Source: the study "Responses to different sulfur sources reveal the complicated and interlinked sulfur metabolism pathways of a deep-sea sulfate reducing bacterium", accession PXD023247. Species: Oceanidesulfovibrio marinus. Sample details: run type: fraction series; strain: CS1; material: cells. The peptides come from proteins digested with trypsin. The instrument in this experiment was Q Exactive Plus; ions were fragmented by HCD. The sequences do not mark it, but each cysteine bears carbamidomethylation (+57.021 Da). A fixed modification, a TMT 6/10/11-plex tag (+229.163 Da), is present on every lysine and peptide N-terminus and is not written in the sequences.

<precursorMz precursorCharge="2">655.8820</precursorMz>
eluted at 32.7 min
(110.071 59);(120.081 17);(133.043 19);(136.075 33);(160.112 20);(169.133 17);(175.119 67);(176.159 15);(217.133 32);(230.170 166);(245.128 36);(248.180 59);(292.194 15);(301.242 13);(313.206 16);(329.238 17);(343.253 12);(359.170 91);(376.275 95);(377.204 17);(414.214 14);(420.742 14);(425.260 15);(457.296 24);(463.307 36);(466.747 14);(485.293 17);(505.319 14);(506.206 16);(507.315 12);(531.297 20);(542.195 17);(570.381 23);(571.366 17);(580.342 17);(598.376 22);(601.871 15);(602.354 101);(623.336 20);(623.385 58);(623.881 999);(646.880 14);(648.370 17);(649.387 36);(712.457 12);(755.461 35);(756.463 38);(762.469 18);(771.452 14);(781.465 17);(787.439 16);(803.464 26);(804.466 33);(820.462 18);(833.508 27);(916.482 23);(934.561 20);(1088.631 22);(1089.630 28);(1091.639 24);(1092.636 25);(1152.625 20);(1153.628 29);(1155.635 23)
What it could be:
#1 M[Oxidation]TALWSK	probable, 90%
Chemical formula: C54[13C]8H101N11[15N]2O15S; Precursor error: +1.9 ppm; Bond coverage: 6 of 6; Observed mass: 1309.749 Da
Assignments: 230.170: cleaved tag | 376.275: y1 | 377.204: b1 | 463.307: y2 | 485.293: b3-CH4SO | 598.376: b4-CH4SO | 623.881: parent-CH4SO^2 | 646.880: parent-H2O^2 | 649.387: y3 | 762.469: y4 | 833.508: y5 | 934.561: y6